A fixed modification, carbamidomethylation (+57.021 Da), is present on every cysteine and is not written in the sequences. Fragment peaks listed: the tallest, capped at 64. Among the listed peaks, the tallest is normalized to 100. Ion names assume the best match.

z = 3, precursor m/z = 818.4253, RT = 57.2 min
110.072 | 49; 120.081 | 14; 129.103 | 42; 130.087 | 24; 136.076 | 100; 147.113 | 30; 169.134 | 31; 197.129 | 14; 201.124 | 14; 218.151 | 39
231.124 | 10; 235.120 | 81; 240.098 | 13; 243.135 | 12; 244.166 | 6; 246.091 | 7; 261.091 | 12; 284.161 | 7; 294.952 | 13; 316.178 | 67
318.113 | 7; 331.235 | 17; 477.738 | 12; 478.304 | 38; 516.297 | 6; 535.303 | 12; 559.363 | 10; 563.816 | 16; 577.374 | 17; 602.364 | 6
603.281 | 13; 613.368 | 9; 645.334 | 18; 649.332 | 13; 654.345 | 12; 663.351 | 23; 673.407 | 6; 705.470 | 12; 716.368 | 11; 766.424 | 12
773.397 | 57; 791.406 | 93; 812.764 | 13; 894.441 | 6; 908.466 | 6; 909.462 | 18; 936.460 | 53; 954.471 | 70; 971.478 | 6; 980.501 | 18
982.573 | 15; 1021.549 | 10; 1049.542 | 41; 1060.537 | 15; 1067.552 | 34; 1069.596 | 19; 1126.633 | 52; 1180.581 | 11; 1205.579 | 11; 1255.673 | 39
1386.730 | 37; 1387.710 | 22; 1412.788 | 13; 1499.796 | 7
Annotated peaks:
y1 +K	147.113
y2 +A	218.151
y3 +L	331.235
y4 +F	478.304
y5 +V	577.374
y6 +K	705.470
y8 +YN	982.573
y9 +S	1069.596
y9(2+)	535.303
y10 +G	1126.633
y10(2+)	563.816
y11 +E	1255.673
y12 +M	1386.730
y13 +L	1499.796
y18(2+)	1060.537
b2 +HP	235.120
b6	663.351
b7 +Q	791.406
b8 +Y	954.471
b8(2+)	477.738
b9 +L	1067.552
y1-H2O	129.103
y1-NH3	130.087
y2-NH3	201.124
b3-H2O	316.178
b5-H2O	516.297
b6-H2O	645.334
b7-H2O	773.397
b8-H2O	936.460
b9-H2O	1049.542
b10-H2O	1180.581
PV-CO internal	169.134
PV internal	197.129
LE internal	243.135
ME internal	261.091
PVS internal	284.161
MEG internal	318.113
PVSLEQ internal	654.345
immonium H	110.072
immonium F	120.081
immonium Y	136.076
Candidate: HPVSLEQYLMEGSYNKVFLAK - confident
Modified residues: none
Calculated monoisotopic mass: 2452.2461 Da
Error: +3.3 ppm
Intensity explained: 83%
Cleavages seen: 16 of 20
From protein: 26S proteasome non-ATPase regulatory subunit 8 (PSMD8, P48556)
Protein positions: 228-248
Precursor neutral mass: 2452.254 Da

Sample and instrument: Sample: Homo sapiens. Protein digestion was performed with trypsin. Peptide fragmentation: HCD.